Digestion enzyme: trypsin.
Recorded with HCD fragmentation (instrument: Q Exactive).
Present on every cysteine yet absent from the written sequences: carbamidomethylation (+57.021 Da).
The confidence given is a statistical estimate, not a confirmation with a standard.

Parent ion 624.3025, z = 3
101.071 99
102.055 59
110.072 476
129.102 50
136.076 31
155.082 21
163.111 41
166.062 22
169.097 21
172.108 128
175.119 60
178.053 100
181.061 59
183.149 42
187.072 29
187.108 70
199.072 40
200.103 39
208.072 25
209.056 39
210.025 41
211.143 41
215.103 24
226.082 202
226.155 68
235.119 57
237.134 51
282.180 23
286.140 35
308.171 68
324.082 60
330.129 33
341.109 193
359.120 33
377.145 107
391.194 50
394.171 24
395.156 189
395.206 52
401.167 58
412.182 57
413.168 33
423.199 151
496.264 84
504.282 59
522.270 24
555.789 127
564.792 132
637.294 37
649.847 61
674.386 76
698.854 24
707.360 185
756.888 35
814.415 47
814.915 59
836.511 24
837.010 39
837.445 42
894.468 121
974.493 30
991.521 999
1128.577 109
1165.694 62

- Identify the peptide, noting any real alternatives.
  ENDVDAVHPGYGLLSER
Probability correct: 99%
Next best: n/a

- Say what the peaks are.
  102.055: a1
110.072: immonium H
136.076: immonium Y
155.082: internal PG
175.119: y1
187.072: internal DA
187.108: internal DV-CO
215.103: internal DV
226.082: b2-H2O
235.119: internal HP
237.134: internal VH
286.140: internal VDA
308.171: internal AVH
330.129: internal DVD
341.109: b3-H2O
359.120: b3
391.194: y3
401.167: internal DVDA
423.199: internal DAVH
496.264: y9²⁺
504.282: y4
555.789: y10-H2O²⁺
564.792: y10²⁺
649.847: y12²⁺
674.386: y6
698.854: y13-NH3²⁺
707.360: y13²⁺
756.888: y14²⁺
814.415: y15²⁺
814.915: y15²⁺ M+1
837.445: y7
894.468: y8
974.493: y9-NH3
991.521: y9
1128.577: y10